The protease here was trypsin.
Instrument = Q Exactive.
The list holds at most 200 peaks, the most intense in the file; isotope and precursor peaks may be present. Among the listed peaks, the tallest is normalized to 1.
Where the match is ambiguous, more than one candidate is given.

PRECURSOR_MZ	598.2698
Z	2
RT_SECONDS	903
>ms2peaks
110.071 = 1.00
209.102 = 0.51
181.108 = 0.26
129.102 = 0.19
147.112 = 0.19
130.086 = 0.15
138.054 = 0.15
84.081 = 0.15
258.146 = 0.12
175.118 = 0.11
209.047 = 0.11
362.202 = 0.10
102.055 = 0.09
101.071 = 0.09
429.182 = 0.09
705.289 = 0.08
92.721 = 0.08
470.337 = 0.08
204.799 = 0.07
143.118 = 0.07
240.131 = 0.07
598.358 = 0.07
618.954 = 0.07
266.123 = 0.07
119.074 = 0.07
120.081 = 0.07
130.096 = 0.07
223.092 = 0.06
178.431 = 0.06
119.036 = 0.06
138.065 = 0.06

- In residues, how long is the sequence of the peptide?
  It contains 10 residues.

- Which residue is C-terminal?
  That is lysine (K).

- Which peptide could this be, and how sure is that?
  HAGYFEESQK
Reliability: near certain, 99%

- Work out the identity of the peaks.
  147.11 [y_1], 362.20 [y_3], 209.10 [b_2], 266.12 [b_3], 429.18 [b_4], 705.29 [b_6], 129.10 [y_1-H2O], 130.09 [y_1-NH3], 258.15 [y_2-NH3], 181.11 [a_2], 84.08 [imm. K-NH3], 101.07 [imm. Q], 102.06 [imm. E], 110.07 [imm. H], 120.08 [imm. F]

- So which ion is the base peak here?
  The peak at m/z 110.071 belongs to imm. H, i.e. the immonium ion of histidine.

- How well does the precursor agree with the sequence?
  theoretical_mz=598.2726; error=-4.6 ppm.

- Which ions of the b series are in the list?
  b2, b3, b4 and b6.